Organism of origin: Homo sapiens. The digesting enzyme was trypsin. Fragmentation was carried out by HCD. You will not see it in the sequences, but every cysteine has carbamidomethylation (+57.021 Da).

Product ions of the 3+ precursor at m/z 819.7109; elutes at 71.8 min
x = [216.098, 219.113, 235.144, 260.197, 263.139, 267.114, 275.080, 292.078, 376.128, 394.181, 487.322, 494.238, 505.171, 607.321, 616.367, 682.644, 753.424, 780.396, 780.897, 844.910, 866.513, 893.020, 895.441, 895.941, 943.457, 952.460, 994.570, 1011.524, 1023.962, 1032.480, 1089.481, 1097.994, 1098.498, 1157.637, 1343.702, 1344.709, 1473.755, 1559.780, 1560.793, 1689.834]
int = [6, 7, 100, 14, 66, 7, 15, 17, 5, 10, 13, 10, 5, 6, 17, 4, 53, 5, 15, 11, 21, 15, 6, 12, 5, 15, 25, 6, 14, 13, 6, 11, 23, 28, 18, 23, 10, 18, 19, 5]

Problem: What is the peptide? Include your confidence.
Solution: VYMCNTESEWYQIHENIIK (near certain, 99%)

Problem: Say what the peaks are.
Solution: 216.098 is internal-NT; 235.144 is a2; 260.197 is y2; 263.139 is b2; 275.080 is internal-CN; 292.078 is internal-MC; 376.128 is internal-CNT; 394.181 is b3; 487.322 is y4; 494.238 is internal-IHEN; 505.171 is internal-CNTE; 616.367 is y5; 753.424 is y6; 780.396 is y12++; 844.910 is y13++; 866.513 is y7; 895.441 is y14++; 895.941 is y14++ isotope; 943.457 is y15-H2O++; 952.460 is y15++; 994.570 is y8; 1023.962 is y16-NH3++; 1032.480 is y16++; 1089.481 is y17-NH3++; 1097.994 is y17++; 1098.498 is y17++ isotope; 1157.637 is y9; 1343.702 is y10; 1344.709 is y10 isotope; 1559.780 is y12; 1560.793 is y12 isotope

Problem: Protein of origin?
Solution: Dedicator of cytokinesis protein 4 (DOCK4, Q8N1I0), residues 324 to 342.

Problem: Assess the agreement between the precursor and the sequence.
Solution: The m/z calculates to 819.7120, so the error is -1.3 ppm.